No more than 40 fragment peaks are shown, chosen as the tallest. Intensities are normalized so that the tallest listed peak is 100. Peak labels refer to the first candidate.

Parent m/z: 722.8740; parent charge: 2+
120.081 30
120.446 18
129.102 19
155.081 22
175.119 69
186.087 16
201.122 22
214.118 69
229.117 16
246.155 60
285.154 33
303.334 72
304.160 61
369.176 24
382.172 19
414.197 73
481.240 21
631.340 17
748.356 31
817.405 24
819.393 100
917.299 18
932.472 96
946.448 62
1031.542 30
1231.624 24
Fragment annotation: 175.119 (y1) | 246.155 (y2) | 748.356 (y7) | 819.393 (y8) | 932.472 (y9) | 1031.542 (y10) | 1231.624 (y12) | 214.118 (b2) | 285.154 (b3) | 414.197 (b4) | 186.087 (int(NA)) | 201.122 (int(EV-CO)) | 229.117 (int(EV))
Likeliest peptide: VNAEVLANTATDAR
Posterior probability: 0.99
Elemental formula: C59H101N19O23 | Theoretical neutral mass: 1443.7318 Da | Error: +1.2 ppm | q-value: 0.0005

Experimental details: The sample was digested using trypsin. MS used: Q Exactive HF.